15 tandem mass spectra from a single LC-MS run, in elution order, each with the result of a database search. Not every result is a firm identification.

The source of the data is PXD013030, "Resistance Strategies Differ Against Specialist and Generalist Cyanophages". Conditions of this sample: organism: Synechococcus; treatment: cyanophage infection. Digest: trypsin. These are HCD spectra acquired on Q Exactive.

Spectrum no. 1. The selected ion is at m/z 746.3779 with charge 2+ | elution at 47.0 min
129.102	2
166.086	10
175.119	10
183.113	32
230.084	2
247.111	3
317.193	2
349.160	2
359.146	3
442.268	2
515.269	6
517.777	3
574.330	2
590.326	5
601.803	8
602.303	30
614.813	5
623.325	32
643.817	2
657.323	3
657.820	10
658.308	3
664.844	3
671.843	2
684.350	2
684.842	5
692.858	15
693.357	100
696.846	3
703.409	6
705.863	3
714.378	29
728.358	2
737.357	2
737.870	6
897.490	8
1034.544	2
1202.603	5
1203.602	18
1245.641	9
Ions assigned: 175.119: y1 +R, 590.326: y5, 703.409: y6 +L, 897.490: y7 +H[+57.0215], 1034.544: y8 +H, 517.777: y8^2+, 1245.641: y10 +PN, 623.325: y10^2+, 696.846: y11^2+ +M[+15.9949], 247.111: b2 +VM[+15.9949], 614.813: y10-17^2+, 664.844: y11-64^2+, 183.113: b2-64, 714.378: parent-64^2+, 737.870: parent-17^2+, 349.160: int. PNH
Likeliest peptide: VM[+15.9949]PNHH[+57.0215]LSQTVR
Confidence: fair, 75%
Alternatives: none of these - speculative, 25%
Observed mass: 1490.741 Da

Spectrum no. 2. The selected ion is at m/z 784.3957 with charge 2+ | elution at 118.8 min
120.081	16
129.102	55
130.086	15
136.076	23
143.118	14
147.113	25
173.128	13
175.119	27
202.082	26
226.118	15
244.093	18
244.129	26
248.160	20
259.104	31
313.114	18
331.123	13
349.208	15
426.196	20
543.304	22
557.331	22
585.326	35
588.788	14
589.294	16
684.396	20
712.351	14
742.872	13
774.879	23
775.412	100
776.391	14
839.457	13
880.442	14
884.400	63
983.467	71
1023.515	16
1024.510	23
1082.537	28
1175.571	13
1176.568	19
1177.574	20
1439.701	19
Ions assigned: 147.113: y1 +K, 248.160: y2 +T, 349.208: y3 +T, 712.351: y6 +DTF, 884.400: y8 +GD, 983.467: y9 +V, 1082.537: y10 +V, 1439.701: y13 +DT[+27.9949]L, 244.129: b2 +KD, 585.326: b5 +T[+27.9949]LV, 684.396: b6 +V, 129.102: y1-18, 130.086: y1-17, 226.118: b2-18, 557.331: a5, 120.081: imm. F
Likeliest peptide: KDT[+27.9949]LVVGDDTFTTK
Confidence: good, 85%
Alternatives: none of these - speculative, 15%
PTMs: formylation on T3 | Molecular formula: C68H110N16O26 | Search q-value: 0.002 | Observed mass: 1566.777 Da

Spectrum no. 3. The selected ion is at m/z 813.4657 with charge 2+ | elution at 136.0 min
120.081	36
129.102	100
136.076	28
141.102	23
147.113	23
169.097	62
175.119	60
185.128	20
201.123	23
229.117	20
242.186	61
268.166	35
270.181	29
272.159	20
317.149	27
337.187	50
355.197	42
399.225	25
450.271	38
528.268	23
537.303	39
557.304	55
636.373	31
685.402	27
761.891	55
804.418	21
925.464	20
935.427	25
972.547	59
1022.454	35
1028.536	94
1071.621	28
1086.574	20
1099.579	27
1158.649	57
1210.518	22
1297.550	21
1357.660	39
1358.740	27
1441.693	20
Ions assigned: 175.119: y1 +R, 557.304: y5, 685.402: y6 +K, 972.547: y9 +STV, 1071.621: y10 +V, 1158.649: y11 +S, 636.373: y12^2+ +L, 169.097: b2 +[+26.0157]-AA, 268.166: b3 +V, 355.197: b4 +S, 337.187: b4-18, 450.271: b5-18, 537.303: b6-18, 141.102: a2, 201.123: int. SL
Likeliest peptide: [+26.0157]-AAVSLSVSTVKPLGDR
Confidence: good, 85%
Alternatives: none of these - speculative, 15%
PTMs: an acetaldehyde adduct on the N-terminus | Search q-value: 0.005 | Observed mass: 1624.917 Da

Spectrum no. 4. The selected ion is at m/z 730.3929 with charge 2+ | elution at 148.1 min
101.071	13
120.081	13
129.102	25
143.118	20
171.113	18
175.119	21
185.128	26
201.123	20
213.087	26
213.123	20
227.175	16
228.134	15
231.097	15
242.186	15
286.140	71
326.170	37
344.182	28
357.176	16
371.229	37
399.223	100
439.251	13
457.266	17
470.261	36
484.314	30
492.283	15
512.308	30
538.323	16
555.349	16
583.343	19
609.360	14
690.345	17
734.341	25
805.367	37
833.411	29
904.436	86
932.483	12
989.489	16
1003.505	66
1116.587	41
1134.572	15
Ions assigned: 175.119: y1 +R, 690.345: y6, 805.367: y7 +D, 904.436: y8 +V, 1003.505: y9 +V, 1116.587: y10 +L, 231.097: b2 +ET, 344.182: b3 +I, 457.266: b4 +L, 213.087: b2-18, 326.170: b3-18, 439.251: b4-18, 538.323: b5-18
Likeliest peptide: ETILVVDDEASIR
Confidence: good, 90%
PTMs: none | Molecular formula: C62H106N16O24 | Observed mass: 1458.771 Da

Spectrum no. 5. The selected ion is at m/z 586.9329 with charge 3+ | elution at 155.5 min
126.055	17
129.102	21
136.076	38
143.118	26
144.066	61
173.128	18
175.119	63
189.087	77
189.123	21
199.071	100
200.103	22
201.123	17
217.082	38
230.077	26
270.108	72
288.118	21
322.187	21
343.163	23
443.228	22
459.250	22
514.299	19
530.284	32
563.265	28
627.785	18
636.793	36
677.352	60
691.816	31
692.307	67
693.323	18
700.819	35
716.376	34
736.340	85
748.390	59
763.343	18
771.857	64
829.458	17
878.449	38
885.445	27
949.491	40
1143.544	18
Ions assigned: 175.119: y1 +R, 322.187: y2 +F, 459.250: y3 +H, 530.284: y4 +A, 677.352: y5 +F, 748.390: y6 +A, 885.445: y7 +H, 443.228: y7^2+, 1143.544: y9 +T[+27.9949]E, 636.793: y10^2+ +E, 700.819: y11^2+ +Q, 736.340: y12^2+ +A, 771.857: y13^2+ +A, 217.082: b2 +DT, 288.118: b3 +A, 563.265: y9-18^2+, 627.785: y10-18^2+, 691.816: y11-18^2+, 692.307: y11-17^2+, 763.343: y13-17^2+, 199.071: b2-18, 270.108: b3-18, 189.087: a2, 200.103: int. AQ
Likeliest peptide: DTAAQET[+27.9949]EHAFAHFR
Confidence: good, 85%
Alternatives: none of these - speculative, 15%
PTMs: formylation on T7 | Molecular formula: C76H107N23O26 | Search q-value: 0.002 | Observed mass: 1757.777 Da

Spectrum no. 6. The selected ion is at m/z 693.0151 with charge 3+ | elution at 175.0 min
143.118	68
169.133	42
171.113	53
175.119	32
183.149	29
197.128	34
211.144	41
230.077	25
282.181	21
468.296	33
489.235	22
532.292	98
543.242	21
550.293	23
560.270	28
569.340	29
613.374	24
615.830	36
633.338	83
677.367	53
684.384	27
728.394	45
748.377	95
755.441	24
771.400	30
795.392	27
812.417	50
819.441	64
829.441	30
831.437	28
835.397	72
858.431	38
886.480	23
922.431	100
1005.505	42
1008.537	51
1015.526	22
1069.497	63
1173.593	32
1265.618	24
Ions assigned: 175.119: y1 +R, 532.292: y4 +PM[+15.9949]I, 633.338: y5 +T, 835.397: y7 +SD, 922.431: y8 +S, 1069.497: y9 +F, 1265.618: y11 +PV, 171.113: b2 +GI, 812.417: b8, 1008.537: b10 +PV, 468.296: y4-64, 569.340: y5-64, 771.400: y7-64, 858.431: y8-64, 1005.505: y9-64, 795.392: b8-17, 143.118: a2, 169.133: int. PV-28, 197.128: int. PV, 230.077: int. N[+0.9840]N
Likeliest peptide: GIVN[+0.9840]NLAEPVFSSDTPM[+15.9949]IR
Confidence: tentative, 55%
Alternatives: GIVNN[+0.9840]LAEPVFSSDTPM[+15.9949]IR - tentative, 40%
Observed mass: 2076.023 Da

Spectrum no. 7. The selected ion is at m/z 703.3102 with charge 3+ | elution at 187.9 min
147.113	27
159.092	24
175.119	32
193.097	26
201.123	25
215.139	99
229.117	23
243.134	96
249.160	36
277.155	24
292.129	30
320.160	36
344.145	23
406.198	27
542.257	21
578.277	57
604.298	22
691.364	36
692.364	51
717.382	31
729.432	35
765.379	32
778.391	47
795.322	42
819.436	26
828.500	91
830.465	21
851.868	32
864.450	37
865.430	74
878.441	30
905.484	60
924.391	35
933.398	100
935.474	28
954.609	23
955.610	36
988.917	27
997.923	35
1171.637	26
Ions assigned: 147.113: y1 +K, 692.364: y6, 878.441: y7 +W, 795.322: y14^2+, 851.868: y15^2+ +I, 933.398: y16^2+ +Y, 997.923: y17^2+ +E, 243.134: b2 +IE, 406.198: b3 +Y, 578.277: y5-17, 924.391: y16-18^2+, 988.917: y17-18^2+, 215.139: a2, 201.123: int. VE-28, 229.117: int. VE, 249.160: int. YI-28, 277.155: int. YI, 320.160: int. TFA, 344.145: int. VED, 159.092: imm. W
Likeliest peptide: IEYIVEDGASDWPTFAEK, carrying a calcium ion in place of two protons (+37.947 Da) at an undetermined site
Confidence: tentative, 40%
Alternatives: none of these - tentative, 60%
Observed mass: 2106.909 Da

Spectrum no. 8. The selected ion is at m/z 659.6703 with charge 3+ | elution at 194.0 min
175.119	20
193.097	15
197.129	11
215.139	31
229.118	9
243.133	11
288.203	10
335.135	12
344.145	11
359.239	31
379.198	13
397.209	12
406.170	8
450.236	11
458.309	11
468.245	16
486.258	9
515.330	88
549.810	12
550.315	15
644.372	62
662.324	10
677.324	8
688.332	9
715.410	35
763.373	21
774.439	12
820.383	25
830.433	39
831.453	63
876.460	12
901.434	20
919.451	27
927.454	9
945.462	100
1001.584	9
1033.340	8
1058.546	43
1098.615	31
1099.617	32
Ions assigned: -
Likeliest peptide: unassigned
Observed mass: 1975.989 Da

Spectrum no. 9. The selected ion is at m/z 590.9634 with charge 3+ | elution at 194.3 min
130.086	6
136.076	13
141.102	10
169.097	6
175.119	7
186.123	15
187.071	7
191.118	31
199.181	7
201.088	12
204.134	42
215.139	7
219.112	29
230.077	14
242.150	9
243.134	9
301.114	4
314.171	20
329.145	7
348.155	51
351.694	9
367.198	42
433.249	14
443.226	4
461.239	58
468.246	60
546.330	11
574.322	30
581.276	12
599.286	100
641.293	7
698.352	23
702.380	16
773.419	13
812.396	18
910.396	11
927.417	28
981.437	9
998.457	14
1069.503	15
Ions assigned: -
Likeliest peptide: unidentified
Observed mass: 1769.868 Da

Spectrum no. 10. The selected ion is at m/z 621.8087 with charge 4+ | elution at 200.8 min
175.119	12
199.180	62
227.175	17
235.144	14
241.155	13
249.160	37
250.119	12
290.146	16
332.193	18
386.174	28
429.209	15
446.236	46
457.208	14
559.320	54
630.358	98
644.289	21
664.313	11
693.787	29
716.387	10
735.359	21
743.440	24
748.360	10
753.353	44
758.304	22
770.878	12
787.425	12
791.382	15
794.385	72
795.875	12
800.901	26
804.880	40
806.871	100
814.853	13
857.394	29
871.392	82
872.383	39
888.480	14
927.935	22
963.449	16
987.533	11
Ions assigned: 332.193: y3 +GQK, 446.236: y4 +N, 559.320: y5 +I, 630.358: y6 +A, 743.440: y7 +L, 804.880: y16^2+, 227.175: b2 +LI, 664.313: b5 +NYC[+57.0215], 429.209: y4-17, 795.875: y16-18^2+, 199.180: a2
Likeliest peptide: LINYC[+57.0215]LVTGGTGPLDELAINGQK, carrying a calcium ion in place of two protons (+37.947 Da) at an undetermined site
Confidence: tentative, 40%
Alternatives: none of these - tentative, 60%
Observed mass: 2483.206 Da

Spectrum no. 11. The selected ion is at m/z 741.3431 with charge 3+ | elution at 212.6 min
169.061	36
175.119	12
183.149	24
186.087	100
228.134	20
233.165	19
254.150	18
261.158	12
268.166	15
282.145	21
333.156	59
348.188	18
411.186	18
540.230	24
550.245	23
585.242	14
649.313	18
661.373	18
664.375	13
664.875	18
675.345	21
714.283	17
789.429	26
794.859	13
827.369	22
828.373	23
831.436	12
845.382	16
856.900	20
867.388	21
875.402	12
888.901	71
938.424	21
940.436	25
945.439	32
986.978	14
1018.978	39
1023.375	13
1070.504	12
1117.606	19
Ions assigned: 261.158: y2 +NK, 348.188: y3 +S, 550.245: y5 +SD, 649.313: y6 +V, 867.388: y8 +AM[+15.9949], 938.424: y9 +A, 794.859: y15^2+, 845.382: y16^2+ +T, 888.901: y17^2+ +S, 945.439: y18^2+ +I, 1018.978: y19^2+ +F, 186.087: b2 +GQ, 333.156: b3 +F, 856.900: y17-64^2+, 986.978: y19-64^2+, 169.061: b2-17
Likeliest peptide: GQFISTSEIDALAAM[+15.9949]VSDSNK, carrying a sodium ion in place of a proton (+21.982 Da) at an undetermined site
Confidence: good, 90%
Observed mass: 2221.007 Da

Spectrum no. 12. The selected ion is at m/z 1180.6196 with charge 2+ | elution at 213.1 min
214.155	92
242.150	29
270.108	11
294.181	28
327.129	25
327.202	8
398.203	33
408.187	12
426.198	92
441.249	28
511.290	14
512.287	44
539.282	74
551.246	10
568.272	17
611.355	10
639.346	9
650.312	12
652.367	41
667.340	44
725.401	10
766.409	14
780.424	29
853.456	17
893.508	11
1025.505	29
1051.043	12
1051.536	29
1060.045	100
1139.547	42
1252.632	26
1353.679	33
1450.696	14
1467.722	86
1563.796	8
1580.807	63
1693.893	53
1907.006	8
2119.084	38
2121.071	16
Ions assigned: 294.181: y2 +FK, 441.249: y3 +F, 512.287: y4 +A, 611.355: y5 +V, 725.401: y6 +N, 853.456: y7 +Q, 1025.505: y9 +GD, 1139.547: y10 +N, 1252.632: y11 +L, 1353.679: y12 +T, 1467.722: y13 +N, 1580.807: y14 +I, 1693.893: y15 +I, 1907.006: y18 +GGV, 2119.084: y20 +PD, 1060.045: y20^2+, 242.150: b2 +[+57.0215]-AL, 568.272: b6, 667.340: b7 +V, 780.424: b8 +I, 893.508: b9 +I, 1450.696: y13-17, 1051.043: y20-18^2+, 1051.536: y20-17^2+, 214.155: a2, 639.346: a7, 270.108: int. PDG, 327.129: int. PDGG, 327.202: int. GGVI, 426.198: int. PDGGV, 539.282: int. PDGGVI
Likeliest peptide: [+57.0215]-ALPDGGVIINTLNGDQNVAFFK
Confidence: tentative, 40%
Alternatives: none of these - tentative, 60%
Observed mass: 2359.225 Da

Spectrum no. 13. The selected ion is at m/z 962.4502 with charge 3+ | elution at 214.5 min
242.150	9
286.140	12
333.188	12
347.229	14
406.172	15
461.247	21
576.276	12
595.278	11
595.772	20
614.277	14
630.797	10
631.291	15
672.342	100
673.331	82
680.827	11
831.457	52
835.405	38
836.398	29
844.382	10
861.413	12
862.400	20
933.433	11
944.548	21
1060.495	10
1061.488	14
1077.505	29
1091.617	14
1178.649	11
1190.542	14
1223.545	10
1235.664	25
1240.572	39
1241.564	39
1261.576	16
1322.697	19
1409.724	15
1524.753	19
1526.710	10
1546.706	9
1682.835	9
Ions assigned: 333.188: y3 +TGR, 461.247: y5 +GA, 672.342: y7 +PN, 835.405: y8 +Y, 1077.505: y10 +NQ, 1240.572: y11 +Y, 242.150: b3 +LAG, 862.400: b8, 933.433: b9 +A, 1061.488: b10 +Q, 1190.542: b11 +E, 1261.576: b12 +A, 1546.706: b15 +VDA, 1223.545: y11-17, 844.382: b8-18, 286.140: int. AVD, 406.172: int. YNQ
Likeliest peptide: LAGN[+0.9840]YDQVAQEAVDAVYNQYPNGATGR
Confidence: fair, 70%
Alternatives: LAGNYDQ[+0.9840]VAQEAVDAVYNQYPNGATGR - speculative, 20%
Observed mass: 2884.329 Da

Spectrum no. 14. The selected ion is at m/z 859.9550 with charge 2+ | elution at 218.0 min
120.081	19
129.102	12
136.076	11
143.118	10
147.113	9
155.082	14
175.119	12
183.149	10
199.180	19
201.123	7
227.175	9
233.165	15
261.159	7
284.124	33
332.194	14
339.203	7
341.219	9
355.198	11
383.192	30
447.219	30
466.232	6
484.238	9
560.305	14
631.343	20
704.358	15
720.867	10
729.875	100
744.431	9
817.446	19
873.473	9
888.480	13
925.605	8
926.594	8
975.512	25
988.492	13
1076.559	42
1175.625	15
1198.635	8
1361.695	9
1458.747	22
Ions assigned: 175.119: y1 +R, 704.358: y6, 817.446: y7 +I, 888.480: y8 +A, 975.512: y9 +S, 1076.559: y10 +T, 1175.625: y11 +V, 1361.695: y13 +GE, 1458.747: y14 +P, 729.875: y14^2+, 261.159: b2 +FL, 720.867: y14-18^2+, 233.165: a2, 155.082: int. PG, 201.123: int. VT, 284.124: int. PGE, 383.192: int. PGEV, 484.238: int. PGEVT, 120.081: imm. F
Likeliest peptide: FLPGEVTSAIETS[+27.9949]LAR
Confidence: tentative, 55%
Alternatives: FLPGEVTSAIET[+27.9949]SLAR - speculative, 30%; none of these - speculative, 15%
Observed mass: 1717.895 Da

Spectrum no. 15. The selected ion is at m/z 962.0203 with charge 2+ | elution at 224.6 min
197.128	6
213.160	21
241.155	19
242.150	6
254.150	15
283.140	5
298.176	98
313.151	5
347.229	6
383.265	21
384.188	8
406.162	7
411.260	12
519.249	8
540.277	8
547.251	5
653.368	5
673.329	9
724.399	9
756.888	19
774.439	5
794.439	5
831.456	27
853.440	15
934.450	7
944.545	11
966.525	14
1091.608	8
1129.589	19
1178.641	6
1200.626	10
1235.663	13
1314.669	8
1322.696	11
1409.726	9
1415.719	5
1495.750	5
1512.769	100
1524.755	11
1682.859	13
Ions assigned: 540.277: y4, 653.368: y5 +L, 724.399: y6 +A, 853.440: y7 +E, 966.525: y8 +I, 1129.589: y9 +Y, 1200.626: y10 +A, 1314.669: y11 +N, 1415.719: y12 +T, 1512.769: y13 +P, 756.888: y13^2+, 241.155: b2 +[+26.0157]-TL, 298.176: b3 +G, 411.260: b4 +L, 794.439: b8, 1495.750: y13-17, 213.160: a2, 383.265: a4, 313.151: int. PTN, 384.188: int. PTNA, 547.251: int. PTNAY
Likeliest peptide: [+26.0157]-TLGLPTNAYIEALTYTR
Confidence: fair, 80%
Alternatives: none of these - speculative, 20%
Observed mass: 1922.026 Da